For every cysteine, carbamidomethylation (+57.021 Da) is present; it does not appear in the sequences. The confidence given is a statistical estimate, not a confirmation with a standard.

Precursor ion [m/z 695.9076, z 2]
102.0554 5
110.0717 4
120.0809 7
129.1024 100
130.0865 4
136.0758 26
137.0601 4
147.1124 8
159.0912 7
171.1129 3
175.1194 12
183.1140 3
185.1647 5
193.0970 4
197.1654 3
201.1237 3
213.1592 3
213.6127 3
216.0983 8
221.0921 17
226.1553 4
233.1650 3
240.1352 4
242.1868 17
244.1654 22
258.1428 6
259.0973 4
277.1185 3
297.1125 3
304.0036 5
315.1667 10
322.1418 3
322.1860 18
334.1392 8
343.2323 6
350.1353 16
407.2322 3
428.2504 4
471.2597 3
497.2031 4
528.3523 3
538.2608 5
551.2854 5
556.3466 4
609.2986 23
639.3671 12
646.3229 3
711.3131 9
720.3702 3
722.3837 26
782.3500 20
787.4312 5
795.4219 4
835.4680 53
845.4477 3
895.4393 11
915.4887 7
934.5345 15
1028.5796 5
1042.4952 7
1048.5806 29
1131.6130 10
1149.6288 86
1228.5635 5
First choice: IKTNVLIASEFR
Probability correct: 0.99
Calculated monoisotopic mass: 1389.7980 Da
Precursor mass error: +1.9 ppm
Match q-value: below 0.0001
Measured neutral mass: 1389.801 Da
Explained peaks: imm(E) (102.0554) | imm(F) (120.0809) | y1 (175.1194) | int(VL-CO) (185.1647) | int(VL) (213.1592) | int(TN) (216.0983) | b2 (242.1868) | int(EF) (277.1185) | int(TNV) (315.1667) | y2 (322.1860) | b3 (343.2323) | int(TNVL) (428.2504) | a5 (528.3523) | y4 (538.2608) | b5 (556.3466) | y5 (609.2986) | y11++ (639.3671) | y6 (722.3837) | y7 (835.4680) | y8 (934.5345) | y9 (1048.5806) | y10-H2O (1131.6130) | y10 (1149.6288)
Looks chimeric with: YGEFIACSGYPK, charge 2, m/z 696.32; its peaks: y1 (147.1124) | b2 (221.0921) | y2 (244.1654) | b3 (350.1353) | y3 (407.2322) | b4 (497.2031) | y5 (551.2854) | y6 (711.3131) | y7 (782.3500) | y8 (895.4393) | y11 (1228.5635)

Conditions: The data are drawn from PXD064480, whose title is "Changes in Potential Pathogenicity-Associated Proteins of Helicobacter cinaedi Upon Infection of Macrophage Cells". Origin (species): Helicobacter cinaedi CCUG 18818 = ATCC BAA-847. Sample details: strain: ATCC BAA-847. The protease here was trypsin. Acquired on Q Exactive HF.